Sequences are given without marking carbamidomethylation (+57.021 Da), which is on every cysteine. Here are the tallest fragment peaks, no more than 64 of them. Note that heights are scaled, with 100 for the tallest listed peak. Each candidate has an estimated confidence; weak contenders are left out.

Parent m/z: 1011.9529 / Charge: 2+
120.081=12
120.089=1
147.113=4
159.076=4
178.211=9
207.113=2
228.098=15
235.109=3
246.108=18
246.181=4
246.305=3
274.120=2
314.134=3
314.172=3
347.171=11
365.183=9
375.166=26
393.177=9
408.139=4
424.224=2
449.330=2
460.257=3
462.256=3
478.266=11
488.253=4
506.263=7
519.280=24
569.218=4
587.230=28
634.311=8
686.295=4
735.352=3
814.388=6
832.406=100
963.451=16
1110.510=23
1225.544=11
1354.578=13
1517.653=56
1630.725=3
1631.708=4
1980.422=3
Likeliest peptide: TGSFIYEDFMPTDGTDVK, probability 0.99
Mods: none; Elemental formula: C90H131N19O32S; Calculated mass: 2021.8928 Da; Error: -0.8 ppm; Bonds covered: 15 of 17; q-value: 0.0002; Precursor neutral mass: 2021.891 Da; Order not shown by the fragments: T1-G2, T15-D16
Peak labels:
F immonium: 120.081
y1: 147.113
b2: 159.076
internal SF-CO: 207.113
b3-H2O: 228.098
internal SF: 235.109
b3: 246.108
y2: 246.181
internal PTD: 314.134
a4: 365.183
b4-H2O: 375.166
b4: 393.177
internal YED: 408.139
internal FIY: 424.224
y4: 462.256
a5: 478.266
b5-H2O: 488.253
b5: 506.263
y5: 519.280
internal PTDGTD: 587.230
y6: 634.311
y7: 735.352
y8-H2O: 814.388
y8: 832.406
y9: 963.451
y10: 1110.510
y11: 1225.544
y12: 1354.578
y13: 1517.653
y14: 1630.725

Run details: The study's record names Spodoptera frugiperda and Trichoplusia ni. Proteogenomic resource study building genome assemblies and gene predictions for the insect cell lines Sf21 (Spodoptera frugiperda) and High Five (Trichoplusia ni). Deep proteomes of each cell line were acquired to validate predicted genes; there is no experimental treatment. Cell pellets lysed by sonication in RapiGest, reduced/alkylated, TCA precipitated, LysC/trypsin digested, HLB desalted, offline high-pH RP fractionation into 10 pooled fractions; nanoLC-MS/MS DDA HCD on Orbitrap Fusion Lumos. The sample: strain: High Five; material: cells; extract: tryptic peptides, high pH reversed-phase prefractionated; method: MaxQuant Andromeda peak list, HCD FTMS. Protease: trypsin. Fragment m/z values are singly charged equivalents where a charge could be assigned, and as recorded otherwise.